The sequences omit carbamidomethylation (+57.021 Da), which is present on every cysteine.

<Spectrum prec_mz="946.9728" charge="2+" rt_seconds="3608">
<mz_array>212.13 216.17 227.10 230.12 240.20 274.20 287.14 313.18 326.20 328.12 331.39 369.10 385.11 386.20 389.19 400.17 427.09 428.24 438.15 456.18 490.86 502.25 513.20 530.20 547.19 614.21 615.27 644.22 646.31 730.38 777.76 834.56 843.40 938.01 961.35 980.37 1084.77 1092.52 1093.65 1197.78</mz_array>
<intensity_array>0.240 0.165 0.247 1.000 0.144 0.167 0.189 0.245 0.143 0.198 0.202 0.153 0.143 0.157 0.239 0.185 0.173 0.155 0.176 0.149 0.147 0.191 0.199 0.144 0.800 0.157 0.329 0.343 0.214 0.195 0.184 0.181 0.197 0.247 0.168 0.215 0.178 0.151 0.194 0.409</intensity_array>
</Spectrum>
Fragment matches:
547.19	y5
646.31	y6
961.35	y9
1092.52	y10
386.20	b3
730.38	b7
530.20	y5-NH3
240.20	b2-H2O
369.10	b3-NH3
456.18	b4-NH3
230.12	a2
938.01	parent-H2O²⁺
Leading candidate: QEQSLSGAMAMLVPFGAR 90%
Modified residues: none
Intensity explained: 38%
Source protein: Toxin YqcG (yqcG, P45942)
Residues: 383-400
Order taken from the database: Q1-Q3, S4-G7, A10-L12, P14-R18

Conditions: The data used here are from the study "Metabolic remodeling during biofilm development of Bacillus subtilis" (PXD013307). Sample: Bacillus subtilis subsp. subtilis NCIB 3610 = ATCC 6051 = DSM 10. Conditions of this sample: strain: NCIB 3610; material: pellicle biofilm cells; time: 32 h. Proteolytic enzyme: trypsin. Method used for fragmentation: HCD. MS2 resolution: low (0.5 m/z tolerance).